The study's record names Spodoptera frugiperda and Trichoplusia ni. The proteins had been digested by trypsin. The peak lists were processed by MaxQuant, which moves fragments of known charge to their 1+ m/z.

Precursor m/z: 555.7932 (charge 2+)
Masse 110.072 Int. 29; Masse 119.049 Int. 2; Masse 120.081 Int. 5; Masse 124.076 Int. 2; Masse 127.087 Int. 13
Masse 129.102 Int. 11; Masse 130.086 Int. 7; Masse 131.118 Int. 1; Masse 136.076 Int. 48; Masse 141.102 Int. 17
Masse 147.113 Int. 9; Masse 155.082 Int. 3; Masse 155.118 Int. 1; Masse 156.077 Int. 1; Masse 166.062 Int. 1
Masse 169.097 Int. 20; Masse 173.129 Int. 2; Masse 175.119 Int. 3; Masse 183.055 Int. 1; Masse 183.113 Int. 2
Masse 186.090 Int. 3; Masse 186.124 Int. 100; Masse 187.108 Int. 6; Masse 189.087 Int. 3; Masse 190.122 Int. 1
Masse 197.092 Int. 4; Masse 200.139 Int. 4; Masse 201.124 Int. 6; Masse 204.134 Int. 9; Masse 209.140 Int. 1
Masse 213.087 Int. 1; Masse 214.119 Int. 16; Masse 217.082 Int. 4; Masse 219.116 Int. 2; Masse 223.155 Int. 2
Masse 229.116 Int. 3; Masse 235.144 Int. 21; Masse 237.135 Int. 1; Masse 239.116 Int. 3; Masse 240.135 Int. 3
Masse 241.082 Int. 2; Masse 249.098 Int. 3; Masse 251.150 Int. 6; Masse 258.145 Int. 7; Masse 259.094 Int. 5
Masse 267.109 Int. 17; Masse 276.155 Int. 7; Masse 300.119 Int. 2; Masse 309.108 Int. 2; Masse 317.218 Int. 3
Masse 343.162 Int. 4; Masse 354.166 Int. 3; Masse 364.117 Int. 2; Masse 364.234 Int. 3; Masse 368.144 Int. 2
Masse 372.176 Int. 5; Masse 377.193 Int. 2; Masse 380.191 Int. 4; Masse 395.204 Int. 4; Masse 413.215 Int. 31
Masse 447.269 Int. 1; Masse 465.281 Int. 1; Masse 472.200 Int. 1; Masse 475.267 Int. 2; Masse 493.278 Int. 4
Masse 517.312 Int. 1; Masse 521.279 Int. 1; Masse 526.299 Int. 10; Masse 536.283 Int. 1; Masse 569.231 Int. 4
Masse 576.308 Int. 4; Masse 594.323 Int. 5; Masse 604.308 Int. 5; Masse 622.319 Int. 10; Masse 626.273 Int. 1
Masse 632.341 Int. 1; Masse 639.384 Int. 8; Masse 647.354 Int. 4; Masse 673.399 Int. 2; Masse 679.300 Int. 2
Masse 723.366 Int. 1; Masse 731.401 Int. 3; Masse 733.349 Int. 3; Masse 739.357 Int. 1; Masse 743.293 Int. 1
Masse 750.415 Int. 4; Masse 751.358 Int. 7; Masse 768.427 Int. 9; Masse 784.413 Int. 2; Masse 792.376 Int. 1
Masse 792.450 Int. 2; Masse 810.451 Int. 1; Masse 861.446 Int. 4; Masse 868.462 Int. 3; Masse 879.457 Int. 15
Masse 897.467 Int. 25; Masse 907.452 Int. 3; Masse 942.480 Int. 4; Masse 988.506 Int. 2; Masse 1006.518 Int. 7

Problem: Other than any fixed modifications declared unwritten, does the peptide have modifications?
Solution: Modifications to report: none.

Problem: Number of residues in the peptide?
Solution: 9 residues.

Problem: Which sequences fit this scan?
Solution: {"NVEELLHEK": 0.99}

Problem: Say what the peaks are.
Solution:
- 147.113: y1
- 276.155: y2
- 413.215: y3
- 526.299: y4
- 639.384: y5
- 768.427: y6
- 897.467: y7
- 214.119: b2
- 343.162: b3
- 472.200: b4
- 129.102: y1-H2O
- 130.086: y1-NH3
- 258.145: y2-H2O
- 395.204: y3-H2O
- 750.415: y6-H2O
- 879.457: y7-H2O
- 197.092: b2-NH3
- 186.124: a2
- 223.155: internal LH-CO
- 239.116: internal HE-CO
- 241.082: internal EE-H2O
- 249.098: internal HE-H2O
- 251.150: internal LH
- 259.094: internal EE
- 267.109: internal HE
- 354.166: internal EEL-H2O
- 364.234: internal LLH
- 372.176: internal EEL
- 380.191: internal LHE
- 493.278: internal ELLH
- 110.072: imm H

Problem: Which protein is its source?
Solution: Fucosyltransferase (LOC118264033, A0A9R0CX09, Spodoptera frugiperda), residues 151 to 159 (shared; other genes: 2).

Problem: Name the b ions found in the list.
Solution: b2, b3 and b4.

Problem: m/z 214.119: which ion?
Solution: For m/z 214.119, the assignment is b2: the first 2 residues (NV), charge 1+.